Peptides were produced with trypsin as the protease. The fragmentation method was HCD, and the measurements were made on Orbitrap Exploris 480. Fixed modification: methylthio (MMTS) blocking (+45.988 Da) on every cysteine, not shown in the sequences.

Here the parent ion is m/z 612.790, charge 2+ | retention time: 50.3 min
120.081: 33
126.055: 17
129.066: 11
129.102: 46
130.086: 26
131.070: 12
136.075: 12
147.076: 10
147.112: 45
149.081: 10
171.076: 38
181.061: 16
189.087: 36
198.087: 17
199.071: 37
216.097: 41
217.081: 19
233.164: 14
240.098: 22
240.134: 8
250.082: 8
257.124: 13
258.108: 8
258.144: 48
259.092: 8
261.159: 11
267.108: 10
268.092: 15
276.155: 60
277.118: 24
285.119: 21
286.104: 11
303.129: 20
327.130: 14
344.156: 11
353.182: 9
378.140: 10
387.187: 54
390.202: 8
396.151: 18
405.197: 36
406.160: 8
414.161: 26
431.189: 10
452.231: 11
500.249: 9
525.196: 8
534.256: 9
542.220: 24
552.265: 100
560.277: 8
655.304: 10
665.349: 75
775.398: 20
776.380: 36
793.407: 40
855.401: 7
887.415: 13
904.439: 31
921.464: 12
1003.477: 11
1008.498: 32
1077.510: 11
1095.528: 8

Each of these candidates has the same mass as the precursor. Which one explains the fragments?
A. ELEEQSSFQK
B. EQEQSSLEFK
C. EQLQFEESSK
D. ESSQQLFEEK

Pick D, ESSQQLFEEK. A count of matched b and y ions gives 2 for A, 3 for B, 3 for C and 10 for D.

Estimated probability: 0.99
Peak labels: 120.081 imm. F; 129.102 y1-H2O; 130.086 y1-NH3; 147.112 y1; 189.087 a2; 198.087 internal-SQ-H2O; 199.071 b2-H2O; 216.097 internal-SQ; 217.081 b2; 233.164 internal-LF-CO; 257.124 internal-QQ; 258.144 y2-H2O; 259.092 internal-EE; 261.159 internal-LF; 276.155 y2; 277.118 internal-FE; 285.119 internal-SSQ-H2O; 286.104 b3-H2O; 303.129 internal-SSQ; 344.156 internal-SQQ; 387.187 y3-H2O; 390.202 internal-LFE; 405.197 y3; 406.160 internal-FEE; 414.161 b4-H2O; 431.189 internal-SSQQ; 452.231 y7-H2O^2; 534.256 y4-H2O; 542.220 b5-H2O; 552.265 y4; 655.304 b6-H2O; 665.349 y5; 775.398 y6-H2O; 776.380 y6-NH3; 793.407 y6; 904.439 y7-NH3; 921.464 y7; 1008.498 y8; 1077.510 y9-H2O; 1095.528 y9